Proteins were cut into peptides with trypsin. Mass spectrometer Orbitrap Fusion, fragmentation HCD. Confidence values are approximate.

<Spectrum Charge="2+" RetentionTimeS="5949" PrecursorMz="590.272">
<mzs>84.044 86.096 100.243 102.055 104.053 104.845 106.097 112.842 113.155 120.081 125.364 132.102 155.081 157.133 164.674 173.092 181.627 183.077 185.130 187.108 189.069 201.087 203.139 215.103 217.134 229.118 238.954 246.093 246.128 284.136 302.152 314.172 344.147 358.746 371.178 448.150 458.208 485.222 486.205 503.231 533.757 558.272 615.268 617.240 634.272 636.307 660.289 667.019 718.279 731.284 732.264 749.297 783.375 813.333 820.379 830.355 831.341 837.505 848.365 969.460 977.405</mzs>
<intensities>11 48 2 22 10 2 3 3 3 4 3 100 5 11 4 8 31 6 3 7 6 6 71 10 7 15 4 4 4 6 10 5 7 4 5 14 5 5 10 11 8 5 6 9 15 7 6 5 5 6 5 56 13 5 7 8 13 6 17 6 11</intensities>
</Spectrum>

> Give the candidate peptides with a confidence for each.
1) MGLSNMDVEAL, secure, 99%

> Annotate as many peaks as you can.
84.044 (imm. E-H2O) | 86.096 (imm. L/I) | 102.055 (imm. E) | 104.053 (imm. M) | 132.102 (y1) | 173.092 (internal EA-CO) | 183.077 (internal EA-H2O) | 185.130 (y2-H2O) | 187.108 (internal DV-CO) | 189.069 (b2) | 201.087 (internal EA) | 203.139 (y2) | 215.103 (internal DV) | 229.118 (internal VE) | 246.093 (internal NM) | 302.152 (b3) | 314.172 (y3-H2O) | 344.147 (internal DVE) | 371.178 (b4-H2O) | 448.150 (internal SNMD) | 485.222 (b5-H2O) | 486.205 (b5-NH3) | 503.231 (b5) | 617.240 (b6-NH3) | 634.272 (b6) | 731.284 (b7-H2O) | 732.264 (b7-NH3) | 749.297 (b7) | 830.355 (b8-H2O) | 831.341 (b8-NH3) | 848.365 (b8) | 977.405 (b9)